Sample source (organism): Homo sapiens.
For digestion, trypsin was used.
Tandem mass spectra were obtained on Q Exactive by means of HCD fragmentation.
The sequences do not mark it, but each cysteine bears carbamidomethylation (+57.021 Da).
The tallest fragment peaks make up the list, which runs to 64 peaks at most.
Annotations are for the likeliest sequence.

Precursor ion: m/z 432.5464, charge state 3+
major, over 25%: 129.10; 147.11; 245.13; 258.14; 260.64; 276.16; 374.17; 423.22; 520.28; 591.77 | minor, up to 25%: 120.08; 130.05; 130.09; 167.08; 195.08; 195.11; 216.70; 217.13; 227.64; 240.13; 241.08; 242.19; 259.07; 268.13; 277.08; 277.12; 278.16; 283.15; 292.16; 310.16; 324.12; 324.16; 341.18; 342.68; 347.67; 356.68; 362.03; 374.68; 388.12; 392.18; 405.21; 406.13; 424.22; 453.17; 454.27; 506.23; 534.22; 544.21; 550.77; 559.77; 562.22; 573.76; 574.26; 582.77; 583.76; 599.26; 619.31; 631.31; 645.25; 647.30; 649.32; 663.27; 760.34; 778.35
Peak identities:
ion	m/z
y1 +K	147.11
y2 +E	276.16
y3 +F	423.22
y4 +P	520.28
y4^2	260.64
y5 +E	649.32
y6 +E	778.35
y9^2 +KEM(+15.99)	591.77
b2 +LK	242.19
b5 +EM(+15.99)E	647.30
b5^2	324.16
y1-H2O	129.10
y1-NH3	130.09
y2-H2O	258.14
y5-H2O	631.31
y6-H2O	760.34
y9-CH4SO^2	559.77
y9-H2O^2	582.77
b4-CH4SO	454.27
a5	619.31
int(PF-CO)	217.13
int(PF)	245.13
int(EM(+15.99)-H2O)	259.07
int(EM(+15.99))	277.08
int(FE)	277.12
int(EPF)	374.17
int(EM(+15.99)E-H2O)	388.12
int(EM(+15.99)E)	406.13
int(KEM(+15.99)E)	534.22
F immonium	120.08
Proposed peptide: LKEM(+15.99)EEPFEK
Probability correct: 0.99
Alternatives: n/a
Backbone bonds with an ion: 8 of 9
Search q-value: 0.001
Protein: Adenylosuccinate lyase (ADSL, P30566)
Location: 275-284
Species: Homo sapiens
Order not fixed by the main ion series: E3-M4